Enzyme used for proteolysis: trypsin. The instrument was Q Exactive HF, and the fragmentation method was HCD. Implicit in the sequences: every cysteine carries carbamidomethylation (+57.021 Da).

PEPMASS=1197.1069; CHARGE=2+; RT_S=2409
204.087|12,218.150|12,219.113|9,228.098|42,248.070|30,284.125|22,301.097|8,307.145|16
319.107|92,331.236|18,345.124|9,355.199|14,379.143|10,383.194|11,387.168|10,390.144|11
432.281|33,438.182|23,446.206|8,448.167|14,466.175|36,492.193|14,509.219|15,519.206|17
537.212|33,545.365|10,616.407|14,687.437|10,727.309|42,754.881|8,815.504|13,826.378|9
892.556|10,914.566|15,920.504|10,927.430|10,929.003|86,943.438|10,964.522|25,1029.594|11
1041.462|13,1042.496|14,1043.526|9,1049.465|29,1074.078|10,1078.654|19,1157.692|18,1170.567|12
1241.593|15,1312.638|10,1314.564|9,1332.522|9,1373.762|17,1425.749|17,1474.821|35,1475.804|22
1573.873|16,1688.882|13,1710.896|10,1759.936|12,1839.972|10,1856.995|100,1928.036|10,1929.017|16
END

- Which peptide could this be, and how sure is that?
  SCAFAPADVTSEKDVQAALTLAK, 0.99

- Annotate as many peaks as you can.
  218.150: y2
219.113: AF internal
248.070: b2
284.125: PAD internal
301.097: b3-H2O
319.107: b3
331.236: y3
379.143: CAF internal
383.194: PADV internal
432.281: y4
438.182: a4
448.167: b4-H2O
466.175: b4
509.219: a5
519.206: b5-H2O
537.212: b5
545.365: y5
616.407: y6
687.437: y7
815.504: y8
914.566: y9
929.003: y18²⁺
964.522: y19²⁺
1029.594: y10
1157.692: y11
1373.762: y13
1474.821: y14
1573.873: y15
1759.936: y17
1839.972: y18-NH3
1856.995: y18
1928.036: y19

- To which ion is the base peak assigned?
  Assignment for m/z 1856.995: y18, i.e. the last 18 residues (PADVTSEKDVQAALTLAK), charge 1+.